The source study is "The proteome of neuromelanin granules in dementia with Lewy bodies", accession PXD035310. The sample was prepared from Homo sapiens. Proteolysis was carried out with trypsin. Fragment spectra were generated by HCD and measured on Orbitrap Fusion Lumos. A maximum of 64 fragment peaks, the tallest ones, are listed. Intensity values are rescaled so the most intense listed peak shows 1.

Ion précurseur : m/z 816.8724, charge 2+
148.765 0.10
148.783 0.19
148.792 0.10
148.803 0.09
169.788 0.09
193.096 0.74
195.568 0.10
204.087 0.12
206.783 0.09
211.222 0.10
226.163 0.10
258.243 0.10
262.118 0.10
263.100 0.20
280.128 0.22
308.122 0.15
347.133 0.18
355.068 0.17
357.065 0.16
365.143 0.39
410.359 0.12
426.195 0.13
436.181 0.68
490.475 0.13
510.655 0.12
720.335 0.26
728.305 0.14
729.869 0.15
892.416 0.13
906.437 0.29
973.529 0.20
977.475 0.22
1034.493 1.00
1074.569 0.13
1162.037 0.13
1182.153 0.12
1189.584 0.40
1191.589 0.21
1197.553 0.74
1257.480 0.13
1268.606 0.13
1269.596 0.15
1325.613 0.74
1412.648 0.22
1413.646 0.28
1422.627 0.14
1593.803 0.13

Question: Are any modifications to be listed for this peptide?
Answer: Yes, it carries carbamidomethylation on the N-terminus.

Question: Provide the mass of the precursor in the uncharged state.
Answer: From (m/z − 1.00728) × 2 we get 1631.730 Da.

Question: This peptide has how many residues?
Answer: Length: 15 residues.

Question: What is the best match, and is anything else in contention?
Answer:
* [Carbamidomethyl]-YSGAYGASVSDEELK (high, 85%)

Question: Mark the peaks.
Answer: 193.096 -> a1 | 280.128 -> a2 | 308.122 -> b2 | 347.133 -> b3-H2O | 365.143 -> b3 | 436.181 -> b4 | 720.335 -> y6 | 906.437 -> y8 | 977.475 -> y9 | 1034.493 -> y10 | 1197.553 -> y11 | 1268.606 -> y12 | 1325.613 -> y13 | 1412.648 -> y14 | 1413.646 -> y14 isotope

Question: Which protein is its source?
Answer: MICOS complex subunit MIC19 (CHCHD3, Q9NX63), residues 49 to 63.

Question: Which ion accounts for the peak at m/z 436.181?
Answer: m/z 436.181 corresponds to b4, i.e. the first 4 residues (YSGA), charge 1+.

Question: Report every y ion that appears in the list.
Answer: y6, y8, y9, y10, y11, y12, y13 and y14.